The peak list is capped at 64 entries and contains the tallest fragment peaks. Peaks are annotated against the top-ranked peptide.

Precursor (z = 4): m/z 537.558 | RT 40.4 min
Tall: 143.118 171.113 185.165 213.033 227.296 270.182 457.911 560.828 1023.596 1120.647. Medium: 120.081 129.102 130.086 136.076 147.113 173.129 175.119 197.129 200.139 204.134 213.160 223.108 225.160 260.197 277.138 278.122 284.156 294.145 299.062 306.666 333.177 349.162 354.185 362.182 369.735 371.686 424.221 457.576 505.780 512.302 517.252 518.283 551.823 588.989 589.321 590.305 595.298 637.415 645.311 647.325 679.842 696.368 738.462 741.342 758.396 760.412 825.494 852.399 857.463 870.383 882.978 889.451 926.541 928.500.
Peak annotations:
  143.118 a2
  171.113 b2
  175.119 y1
  270.182 b3
  349.162 int. PHN
  369.735 y6^2
  505.780 b11-17^2
  512.302 y9^2
  517.252 int. PHNPA
  551.823 y10-18^2
  560.828 y10^2
  588.989 y17^3
  589.321 y17^3 isotope
  637.415 y5
  738.462 y6
  825.494 y7
  882.978 y17^2
  926.541 y8
  1023.596 y9
  1120.647 y10
Putative peptide: VAVLGAPHNPAPPTSTVIHIR, probability 99%
Theoretical neutral mass: 2146.2011 Da; Share of listed intensity explained: 41%; Bonds covered: 10 of 20; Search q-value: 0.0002; Protein: Interferon-induced transmembrane protein 3 (IFITM3, Q01628); Species: Homo sapiens

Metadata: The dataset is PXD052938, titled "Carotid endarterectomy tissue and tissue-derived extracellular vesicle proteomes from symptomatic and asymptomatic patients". Material from Homo sapiens was analysed. The proteins were cleaved with trypsin. Precursors were fragmented using HCD; instrument: Orbitrap Exploris 480.